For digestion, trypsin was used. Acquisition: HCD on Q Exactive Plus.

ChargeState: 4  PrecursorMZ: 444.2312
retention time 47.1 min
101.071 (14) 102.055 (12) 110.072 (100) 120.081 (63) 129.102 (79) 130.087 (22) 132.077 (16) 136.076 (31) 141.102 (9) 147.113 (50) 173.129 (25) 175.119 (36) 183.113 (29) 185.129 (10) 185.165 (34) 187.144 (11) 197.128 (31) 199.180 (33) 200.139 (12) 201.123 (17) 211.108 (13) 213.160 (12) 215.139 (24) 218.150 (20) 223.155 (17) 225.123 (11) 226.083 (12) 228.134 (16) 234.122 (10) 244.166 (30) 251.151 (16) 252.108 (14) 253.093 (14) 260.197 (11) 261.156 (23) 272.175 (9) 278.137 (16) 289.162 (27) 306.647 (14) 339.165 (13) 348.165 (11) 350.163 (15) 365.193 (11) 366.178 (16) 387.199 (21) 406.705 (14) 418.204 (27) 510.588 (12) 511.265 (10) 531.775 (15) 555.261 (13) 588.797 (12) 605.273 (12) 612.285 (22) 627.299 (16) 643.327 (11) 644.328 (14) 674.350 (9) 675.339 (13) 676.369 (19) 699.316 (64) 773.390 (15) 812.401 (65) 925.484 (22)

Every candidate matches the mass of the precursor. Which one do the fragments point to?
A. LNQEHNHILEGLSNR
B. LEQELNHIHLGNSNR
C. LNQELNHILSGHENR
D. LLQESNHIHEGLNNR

Candidate C, LNQELNHILSGHENR. How many b and y ions does each candidate match? 5 for A, 3 for B, 15 for C and 2 for D.

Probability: 99%
Interpreted peaks:
y1: 175.119
y2: 289.162
y3: 418.204
y4: 555.261
y4²⁺: 278.137
y5: 612.285
y5²⁺: 306.647
y6: 699.316
y6²⁺: 350.163
y7: 812.401
y7²⁺: 406.705
y8: 925.484
y9²⁺: 531.775
y10²⁺: 588.797
b2: 228.134
b2-NH3: 211.108
b3-NH3: 339.165
a2: 200.139
LNH internal: 365.193
Q immonium: 101.071
E immonium: 102.055
H immonium: 110.072